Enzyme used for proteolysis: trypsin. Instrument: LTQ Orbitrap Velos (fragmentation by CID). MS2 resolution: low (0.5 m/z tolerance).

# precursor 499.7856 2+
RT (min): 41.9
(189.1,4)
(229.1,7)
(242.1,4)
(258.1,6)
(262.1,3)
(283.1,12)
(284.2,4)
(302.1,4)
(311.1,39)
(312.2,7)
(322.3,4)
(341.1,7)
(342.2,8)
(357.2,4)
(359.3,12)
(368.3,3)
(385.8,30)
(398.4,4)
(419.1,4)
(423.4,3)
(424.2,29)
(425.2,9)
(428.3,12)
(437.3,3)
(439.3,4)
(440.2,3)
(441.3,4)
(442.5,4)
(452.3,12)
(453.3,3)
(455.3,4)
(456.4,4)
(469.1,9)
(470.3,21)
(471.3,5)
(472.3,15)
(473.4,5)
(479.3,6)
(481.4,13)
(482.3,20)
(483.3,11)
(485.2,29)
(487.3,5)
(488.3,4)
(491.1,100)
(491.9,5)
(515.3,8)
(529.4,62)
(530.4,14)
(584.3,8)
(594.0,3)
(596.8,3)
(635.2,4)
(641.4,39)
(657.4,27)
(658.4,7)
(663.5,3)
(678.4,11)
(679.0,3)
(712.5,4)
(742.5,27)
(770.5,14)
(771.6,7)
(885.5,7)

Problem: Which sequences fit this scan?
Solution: IDLQGPLSR 0.99

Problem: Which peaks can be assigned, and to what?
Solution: 229.1 [b2] | 262.1 [y2] | 342.2 [b3] | 385.8 [y7++] | 452.3 [b4-H2O] | 455.3 [y4-NH3] | 470.3 [b4] | 471.3 [b4 iso1] | 472.3 [y4] | 473.4 [y4 iso1] | 491.1 [precursor-H2O++] | 529.4 [y5] | 530.4 [y5 iso1] | 657.4 [y6] | 658.4 [y6 iso1] | 770.5 [y7] | 771.6 [y7 iso1] | 885.5 [y8]

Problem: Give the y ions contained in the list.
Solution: y2, y4, y5, y6, y7 and y8.